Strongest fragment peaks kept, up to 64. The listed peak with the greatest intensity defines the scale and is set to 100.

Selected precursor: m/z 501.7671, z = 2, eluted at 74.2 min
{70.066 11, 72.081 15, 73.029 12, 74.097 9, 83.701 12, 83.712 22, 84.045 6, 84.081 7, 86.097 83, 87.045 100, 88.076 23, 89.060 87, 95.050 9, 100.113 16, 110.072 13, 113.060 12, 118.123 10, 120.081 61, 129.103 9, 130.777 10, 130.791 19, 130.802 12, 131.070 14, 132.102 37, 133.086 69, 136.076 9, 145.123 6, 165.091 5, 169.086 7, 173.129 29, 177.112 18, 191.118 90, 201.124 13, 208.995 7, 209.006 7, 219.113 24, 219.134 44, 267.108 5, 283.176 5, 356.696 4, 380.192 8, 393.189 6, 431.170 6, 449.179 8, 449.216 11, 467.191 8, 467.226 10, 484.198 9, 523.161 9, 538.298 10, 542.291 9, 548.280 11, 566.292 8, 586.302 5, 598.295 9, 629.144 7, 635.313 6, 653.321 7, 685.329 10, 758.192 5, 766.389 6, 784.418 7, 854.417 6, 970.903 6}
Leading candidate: AFLEHSVSL
Match confidence: 99%
Calculated monoisotopic mass: 1001.5182 Da | Precursor error: +1.4 ppm | Share of listed intensity explained: 40% | Bond coverage: 6 of 8 | Protein: Zinc finger protein Gfi-1b (GFI1B, Q5VTD9) | Protein positions: 129-137 | Organism: Homo sapiens | Order taken from the database: A1-F2, L3-E4
What each peak is:
72.081: immonium V
84.045: immonium E-H2O
86.097: immonium L/I
110.072: immonium H
120.081: immonium F
132.102: y1
191.118: a2
201.124: y2-H2O
219.113: b2
219.134: y2
380.192: internal LEH
467.226: internal LEHS
542.291: y5
598.295: b5
653.321: y6-H2O
685.329: b6
766.389: b7-H2O
784.418: y7

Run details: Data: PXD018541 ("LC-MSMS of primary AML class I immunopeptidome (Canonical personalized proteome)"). Sample from Homo sapiens. Experimental condition: material: leukemic blasts; clinical group: acute myeloid leukemia; extract: MHC class I peptides. No enzymatic digestion preceded the measurement of these peptides. Recorded on Q Exactive HF.